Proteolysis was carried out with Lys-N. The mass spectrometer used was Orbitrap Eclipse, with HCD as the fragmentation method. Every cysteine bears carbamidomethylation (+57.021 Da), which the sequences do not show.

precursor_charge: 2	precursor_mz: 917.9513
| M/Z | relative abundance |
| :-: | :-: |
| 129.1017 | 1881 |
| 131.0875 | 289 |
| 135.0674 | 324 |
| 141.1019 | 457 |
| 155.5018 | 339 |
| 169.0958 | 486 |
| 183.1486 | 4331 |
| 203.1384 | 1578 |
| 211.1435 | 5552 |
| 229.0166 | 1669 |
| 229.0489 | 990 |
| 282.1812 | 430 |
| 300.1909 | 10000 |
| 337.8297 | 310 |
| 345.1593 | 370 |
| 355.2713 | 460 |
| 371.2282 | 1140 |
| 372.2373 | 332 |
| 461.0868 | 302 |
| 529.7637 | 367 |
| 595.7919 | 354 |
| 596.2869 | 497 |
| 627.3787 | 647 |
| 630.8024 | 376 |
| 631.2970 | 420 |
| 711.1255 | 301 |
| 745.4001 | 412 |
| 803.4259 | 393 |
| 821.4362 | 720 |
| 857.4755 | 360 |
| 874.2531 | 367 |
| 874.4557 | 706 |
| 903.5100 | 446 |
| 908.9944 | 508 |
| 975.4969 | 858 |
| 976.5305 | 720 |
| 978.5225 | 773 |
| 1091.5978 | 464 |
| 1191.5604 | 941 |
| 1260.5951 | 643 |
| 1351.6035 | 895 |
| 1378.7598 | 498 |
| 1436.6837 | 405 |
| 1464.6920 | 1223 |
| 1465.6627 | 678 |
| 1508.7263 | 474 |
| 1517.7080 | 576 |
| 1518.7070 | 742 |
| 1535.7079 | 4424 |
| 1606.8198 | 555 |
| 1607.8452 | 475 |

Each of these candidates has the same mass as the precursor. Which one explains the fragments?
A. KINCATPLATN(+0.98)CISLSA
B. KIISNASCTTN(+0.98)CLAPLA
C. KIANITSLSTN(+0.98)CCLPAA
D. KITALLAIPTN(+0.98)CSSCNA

KIISNASCTTN(+0.98)CLAPLA (B).

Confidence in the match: 0.95
Ion assignments:
141.1019	AP-CO internal
169.0958	AP internal
183.1486	PL-CO internal
203.1384	y2
211.1435	PL internal
282.1812	y3-H2O
300.1909	y3
345.1593	CLA internal
355.2713	b3
371.2282	y4
529.7637	b10-H2O(2+)
596.2869	b11(2+)
627.3787	b6
874.4557	b8
975.4969	b9
1191.5604	b11
1351.6035	b12
1436.6837	a13
1464.6920	b13
1517.7080	b14-H2O
1518.7070	b14-NH3
1535.7079	b14